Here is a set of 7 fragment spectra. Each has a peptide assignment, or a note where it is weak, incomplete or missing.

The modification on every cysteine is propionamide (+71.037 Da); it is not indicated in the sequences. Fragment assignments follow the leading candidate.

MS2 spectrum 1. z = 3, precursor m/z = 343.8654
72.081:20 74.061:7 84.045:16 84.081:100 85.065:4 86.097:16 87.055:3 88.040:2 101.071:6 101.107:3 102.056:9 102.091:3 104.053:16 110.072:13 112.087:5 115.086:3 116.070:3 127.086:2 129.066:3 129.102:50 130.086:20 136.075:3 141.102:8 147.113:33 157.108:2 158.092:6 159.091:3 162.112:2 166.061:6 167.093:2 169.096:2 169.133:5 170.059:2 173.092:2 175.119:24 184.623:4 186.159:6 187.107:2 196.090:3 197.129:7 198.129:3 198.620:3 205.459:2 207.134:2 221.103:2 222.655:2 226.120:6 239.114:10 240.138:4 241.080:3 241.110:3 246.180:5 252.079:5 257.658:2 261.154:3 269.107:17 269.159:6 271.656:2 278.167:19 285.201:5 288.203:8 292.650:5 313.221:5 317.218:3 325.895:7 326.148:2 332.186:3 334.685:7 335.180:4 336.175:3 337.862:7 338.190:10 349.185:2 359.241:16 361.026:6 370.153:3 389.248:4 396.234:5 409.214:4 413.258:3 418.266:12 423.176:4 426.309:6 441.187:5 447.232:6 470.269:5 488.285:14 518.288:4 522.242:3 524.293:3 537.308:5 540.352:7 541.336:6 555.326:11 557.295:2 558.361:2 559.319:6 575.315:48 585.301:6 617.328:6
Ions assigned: 175.119: y1 +R; 288.203: y2 +L; 359.241: y3 +A; 488.285: y4 +E; 617.328: y5 +E; 285.201: b2 +RK; 413.258: b3 +Q; 207.134: b3 2+; 271.656: b4 2+ +E; 336.175: b5 2+ +E; 157.108: y1-H2O; 158.092: y1-NH3; 470.269: y4-H2O; 396.234: b3-NH3; 198.129: b3-H2O 2+; 198.620: b3-NH3 2+; 524.293: b4-H2O; 337.862: parent-H2O 3+; 338.190: parent-NH3 3+; 84.045: immonium E-H2O; 84.081: immonium K-NH3; 86.097: immonium L/I; 101.071: immonium Q; 101.107: immonium K; 102.056: immonium E; 112.087: immonium R-NH3
Call: RKQEEALR (prob. 99%)
Formula: C42H76N16O14; Error: +1.6 ppm

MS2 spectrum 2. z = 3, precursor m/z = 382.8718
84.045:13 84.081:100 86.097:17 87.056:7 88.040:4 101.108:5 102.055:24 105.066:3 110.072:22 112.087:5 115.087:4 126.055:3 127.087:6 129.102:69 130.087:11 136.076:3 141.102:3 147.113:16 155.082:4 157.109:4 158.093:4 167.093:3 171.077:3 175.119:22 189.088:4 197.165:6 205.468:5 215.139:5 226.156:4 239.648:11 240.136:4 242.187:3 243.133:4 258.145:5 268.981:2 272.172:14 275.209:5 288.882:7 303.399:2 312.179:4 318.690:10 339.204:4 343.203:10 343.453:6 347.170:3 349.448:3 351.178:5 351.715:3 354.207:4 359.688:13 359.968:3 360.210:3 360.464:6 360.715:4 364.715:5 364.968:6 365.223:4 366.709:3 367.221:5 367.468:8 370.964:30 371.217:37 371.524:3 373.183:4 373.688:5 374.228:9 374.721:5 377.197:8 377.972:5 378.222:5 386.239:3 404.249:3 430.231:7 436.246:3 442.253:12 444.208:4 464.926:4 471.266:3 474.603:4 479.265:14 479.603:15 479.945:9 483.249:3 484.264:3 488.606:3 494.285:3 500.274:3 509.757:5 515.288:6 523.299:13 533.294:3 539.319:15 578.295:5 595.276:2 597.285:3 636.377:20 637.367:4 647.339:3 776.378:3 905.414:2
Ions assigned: 147.113: y1 +K; 275.209: y2 +K; 404.249: y3 +E; 533.294: y4 +E; 647.339: y5 +N; 776.378: y6 +E; 905.414: y7 +E; 509.757: y8 2+ +L; 242.187: b2 +KL; 500.274: b4 +EE; 129.102: y1-H2O; 130.087: y1-NH3; 386.239: y3-H2O; 515.288: y4-H2O; 258.145: y4-H2O 2+; 444.208: y7-H2O 2+; 354.207: b3-NH3; 483.249: b4-NH3; 597.285: b5-NH3; 101.108: a1; 377.197: parent-NH3 3+; 84.045: immonium E-H2O; 84.081: immonium K-NH3; 86.097: immonium L/I; 87.056: immonium N; 102.055: immonium E
Call: KLEENEEKK (prob. 90%)
Formula: C48H83N13O19; Error: +0.7 ppm

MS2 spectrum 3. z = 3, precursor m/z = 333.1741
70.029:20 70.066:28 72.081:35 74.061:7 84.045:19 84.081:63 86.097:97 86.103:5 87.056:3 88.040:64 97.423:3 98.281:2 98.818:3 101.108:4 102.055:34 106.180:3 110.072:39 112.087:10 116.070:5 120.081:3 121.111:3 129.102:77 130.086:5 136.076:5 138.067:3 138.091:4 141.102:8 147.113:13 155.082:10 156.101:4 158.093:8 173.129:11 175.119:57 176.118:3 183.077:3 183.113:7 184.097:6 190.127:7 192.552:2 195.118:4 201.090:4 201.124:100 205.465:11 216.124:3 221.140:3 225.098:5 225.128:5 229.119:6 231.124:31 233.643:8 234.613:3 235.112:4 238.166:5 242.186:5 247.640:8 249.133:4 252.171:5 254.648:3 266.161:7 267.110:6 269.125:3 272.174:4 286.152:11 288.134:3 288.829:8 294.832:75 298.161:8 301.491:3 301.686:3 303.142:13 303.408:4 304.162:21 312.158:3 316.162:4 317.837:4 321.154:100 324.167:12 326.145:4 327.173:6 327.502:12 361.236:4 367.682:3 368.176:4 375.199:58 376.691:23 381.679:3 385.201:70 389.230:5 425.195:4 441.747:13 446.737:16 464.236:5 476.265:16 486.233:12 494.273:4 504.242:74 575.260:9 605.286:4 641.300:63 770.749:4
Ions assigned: 175.119: y1 +R; 304.162: y2 +E; 375.199: y3 +A; 504.242: y4 +E; 641.300: y5 +H; 321.154: y5 2+; 385.201: y6 2+ +K; 441.747: y7 2+ +L; 294.832: y7 3+; 229.119: b2 +DL; 494.273: b4 +KH; 247.640: b4 2+; 312.158: b5 2+ +E; 158.093: y1-NH3; 286.152: y2-H2O; 486.233: y4-H2O; 376.691: y6-NH3 2+; 476.265: b4-H2O; 88.040: a1; 201.124: a2; 327.173: parent-H2O 3+; 327.502: parent-NH3 3+; 238.166: internal-KH-CO; 242.186: internal-LK; 266.161: internal-KH; 267.110: internal-HE; 84.045: immonium E-H2O; 84.081: immonium K-NH3; 86.097: immonium L/I; 101.108: immonium K; 102.055: immonium E; 110.072: immonium H; 112.087: immonium R-NH3
Call: DLKHEAER (prob. 99%)
Formula: C41H68N14O15; Error: +1.6 ppm

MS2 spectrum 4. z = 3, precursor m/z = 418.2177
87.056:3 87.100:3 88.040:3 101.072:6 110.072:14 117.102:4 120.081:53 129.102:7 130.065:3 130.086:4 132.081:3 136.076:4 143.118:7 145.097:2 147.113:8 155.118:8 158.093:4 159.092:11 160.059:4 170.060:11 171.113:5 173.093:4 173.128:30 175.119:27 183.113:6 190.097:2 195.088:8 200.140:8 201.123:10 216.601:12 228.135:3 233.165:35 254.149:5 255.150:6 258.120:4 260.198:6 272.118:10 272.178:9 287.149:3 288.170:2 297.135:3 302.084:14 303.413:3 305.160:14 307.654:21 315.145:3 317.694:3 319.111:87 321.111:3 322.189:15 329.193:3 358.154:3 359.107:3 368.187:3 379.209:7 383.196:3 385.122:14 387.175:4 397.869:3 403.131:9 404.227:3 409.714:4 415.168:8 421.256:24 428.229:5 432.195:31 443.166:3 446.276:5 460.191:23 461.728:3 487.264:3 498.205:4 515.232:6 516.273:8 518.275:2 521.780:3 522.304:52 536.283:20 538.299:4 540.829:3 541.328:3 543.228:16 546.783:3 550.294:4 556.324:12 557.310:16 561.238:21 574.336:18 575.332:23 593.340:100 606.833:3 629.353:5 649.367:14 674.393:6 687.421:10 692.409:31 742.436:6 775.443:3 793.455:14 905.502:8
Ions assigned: 175.119: y1 +R; 692.409: y5; 201.123: b2 +SI; 432.195: b4 +CG; 561.238: b5 +E; 158.093: y1-NH3; 674.393: y5-H2O; 183.113: b2-H2O; 543.228: b5-H2O; 173.128: a2; 120.081: immonium F
Call: SICGEKFIER (prob. 80%); or something unlisted (prob. 20%)

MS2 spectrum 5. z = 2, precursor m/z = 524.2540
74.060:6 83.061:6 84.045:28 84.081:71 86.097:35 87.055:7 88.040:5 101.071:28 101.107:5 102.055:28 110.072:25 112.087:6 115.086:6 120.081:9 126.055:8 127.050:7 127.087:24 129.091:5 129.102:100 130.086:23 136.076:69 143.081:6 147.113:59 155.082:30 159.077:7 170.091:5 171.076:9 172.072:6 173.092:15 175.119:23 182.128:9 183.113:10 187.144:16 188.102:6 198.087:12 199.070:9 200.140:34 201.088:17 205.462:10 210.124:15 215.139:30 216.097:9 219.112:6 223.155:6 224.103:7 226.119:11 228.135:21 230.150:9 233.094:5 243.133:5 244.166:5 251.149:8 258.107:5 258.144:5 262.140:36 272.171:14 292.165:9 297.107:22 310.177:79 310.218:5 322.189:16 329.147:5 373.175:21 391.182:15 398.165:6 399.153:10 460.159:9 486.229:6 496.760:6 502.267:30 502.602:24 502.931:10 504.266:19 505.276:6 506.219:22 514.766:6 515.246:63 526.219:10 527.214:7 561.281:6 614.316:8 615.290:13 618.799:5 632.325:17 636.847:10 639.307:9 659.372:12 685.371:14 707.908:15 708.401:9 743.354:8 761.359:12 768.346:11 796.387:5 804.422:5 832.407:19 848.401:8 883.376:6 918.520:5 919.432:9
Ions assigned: 147.113: y1 +K; 262.140: y2 +D; 391.182: y3 +E; 504.266: y4 +L; 632.325: y5 +Q; 761.359: y6 +E; 832.407: y7 +A; 919.432: y8 +S; 216.097: b2 +QS; 129.102: y1-H2O; 130.086: y1-NH3; 373.175: y3-H2O; 614.316: y5-H2O; 615.290: y5-NH3; 743.354: y6-H2O; 198.087: b2-H2O; 199.070: b2-NH3; 398.165: b4-H2O; 399.153: b4-NH3; 526.219: b5-H2O; 527.214: b5-NH3; 639.307: b6-H2O; 768.346: b7-H2O; 883.376: b8-H2O; 101.071: a1; 188.102: a2; 515.246: parent-H2O 2+; 329.147: internal-AEQ; 84.045: immonium E-H2O; 84.081: immonium K-NH3; 86.097: immonium L/I; 88.040: immonium D; 101.107: immonium K; 102.055: immonium E
Call: QSAEQLEDK (prob. 99%)
Formula: C42H70N12O19; Error: +5.2 ppm

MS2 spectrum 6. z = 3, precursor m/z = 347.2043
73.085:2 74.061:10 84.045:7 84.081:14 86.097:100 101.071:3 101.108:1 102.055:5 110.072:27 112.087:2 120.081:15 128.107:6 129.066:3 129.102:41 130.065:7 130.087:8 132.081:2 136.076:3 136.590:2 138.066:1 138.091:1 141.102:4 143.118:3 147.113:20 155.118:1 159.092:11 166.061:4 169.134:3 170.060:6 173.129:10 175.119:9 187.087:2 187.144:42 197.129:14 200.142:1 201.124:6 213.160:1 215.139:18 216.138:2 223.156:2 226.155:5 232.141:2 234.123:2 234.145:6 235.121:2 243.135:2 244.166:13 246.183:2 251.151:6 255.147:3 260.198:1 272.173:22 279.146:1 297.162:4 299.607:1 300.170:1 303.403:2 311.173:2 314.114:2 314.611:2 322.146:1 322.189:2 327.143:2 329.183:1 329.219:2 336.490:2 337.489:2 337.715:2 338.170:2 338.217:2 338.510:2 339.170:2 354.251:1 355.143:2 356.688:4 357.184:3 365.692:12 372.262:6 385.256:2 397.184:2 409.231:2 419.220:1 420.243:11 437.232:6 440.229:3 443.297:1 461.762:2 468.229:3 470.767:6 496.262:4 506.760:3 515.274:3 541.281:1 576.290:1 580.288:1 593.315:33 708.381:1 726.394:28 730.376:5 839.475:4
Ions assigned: 147.113: y1 +K; 74.061: y1 2+; 244.166: y2 +P; 726.394: y6; 839.475: y7 +L; 420.243: y7 2+; 470.767: y8 2+ +T; 201.124: b2 +VT; 129.102: y1-H2O; 130.087: y1-NH3; 226.155: y2-H2O; 708.381: y6-H2O; 461.762: y8-H2O 2+; 173.129: a2; 84.081: immonium K-NH3; 86.097: immonium L/I; 101.108: immonium K; 110.072: immonium H; 120.081: immonium F
Call: VTLFTHPPK (prob. 95%)
Formula: C50H78N12O12; Error: +4.7 ppm

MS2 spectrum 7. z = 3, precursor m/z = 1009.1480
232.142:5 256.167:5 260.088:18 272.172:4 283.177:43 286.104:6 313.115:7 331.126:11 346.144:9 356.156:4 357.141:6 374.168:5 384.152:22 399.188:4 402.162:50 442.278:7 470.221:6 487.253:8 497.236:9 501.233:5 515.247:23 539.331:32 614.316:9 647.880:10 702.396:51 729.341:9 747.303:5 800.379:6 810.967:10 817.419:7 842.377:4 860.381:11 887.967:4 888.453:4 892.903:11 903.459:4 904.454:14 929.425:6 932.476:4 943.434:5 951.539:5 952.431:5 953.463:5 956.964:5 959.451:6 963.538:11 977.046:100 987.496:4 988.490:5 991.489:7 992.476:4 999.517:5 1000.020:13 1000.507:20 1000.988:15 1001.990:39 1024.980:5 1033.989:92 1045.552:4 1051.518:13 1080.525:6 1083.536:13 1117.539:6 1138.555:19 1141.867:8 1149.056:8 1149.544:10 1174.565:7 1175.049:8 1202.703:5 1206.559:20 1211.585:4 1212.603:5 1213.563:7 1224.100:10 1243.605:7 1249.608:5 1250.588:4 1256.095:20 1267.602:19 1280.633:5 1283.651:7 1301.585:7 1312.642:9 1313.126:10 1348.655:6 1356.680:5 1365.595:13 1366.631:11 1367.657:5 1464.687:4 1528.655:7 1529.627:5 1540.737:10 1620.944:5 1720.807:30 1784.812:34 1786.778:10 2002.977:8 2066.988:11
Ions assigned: 232.142: y2 +GR; 442.278: y4 +PL; 539.331: y5 +P; 702.396: y6 +Y; 817.419: y7 +D; 904.454: y8 +S; 1051.518: y9 +F; 1138.555: y10 +S; 1267.602: y11 +E; 1540.737: y13 +CV; 1784.812: y15 +PM[+15.9949]; 892.903: y15 2+; 956.964: y16 2+ +K; 2066.988: y18 +PG; 1033.989: y18 2+; 1083.536: y19 2+ +V; 1149.056: y20 2+ +M; 1206.559: y21 2+ +D; 1256.095: y22 2+ +V; 1312.642: y23 2+ +I; 260.088: b3 +SGD; 331.126: b4 +A; 402.162: b5 +A; 515.247: b6 +I; 614.316: b7 +V; 729.341: b8 +D; 860.381: b9 +M; 959.451: b10 +V; 1250.588: y11-NH3; 1348.655: y12-H2O; 1720.807: y15-CH4SO; 2002.977: y18-CH4SO; 1001.990: y18-CH4SO 2+; 1024.980: y18-H2O 2+; 1174.565: y21-CH4SO 2+; 1224.100: y22-CH4SO 2+; 1280.633: y23-CH4SO 2+; 313.115: b4-H2O; 384.152: b5-H2O; 497.236: b6-H2O; 842.377: b9-H2O; 374.168: a5; 487.253: a6; 256.167: internal-AAI; 283.177: internal-PGK; 346.144: internal-VDM
Call: SGDAAIVDMVPGKPM[+15.9949]CVESFSDYPPLGR (prob. 99%)
Formula: C131H205N33O43S3; Error: +6.3 ppm

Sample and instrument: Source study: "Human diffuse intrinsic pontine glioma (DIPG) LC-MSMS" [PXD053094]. Origin (species): Homo sapiens. The study examines how H3.3K27M oncohistones drive CREB5/ID1 expression to sustain stem-like states in diffuse intrinsic pontine glioma cells, and how CREB5 cooperates with BRG1. Flag-tag immunoprecipitation coupled with mass spectrometry was used to identify interaction partners of a Flag-tagged bait, compared with an empty-vector control. Sample conditions: material: anti-Flag immunoprecipitate from whole-cell lysate; extract: Flag affinity pull-down, SDS-PAGE gel bands. Digest: trypsin. The mass spectrometer used was Q Exactive HF, with HCD as the fragmentation method.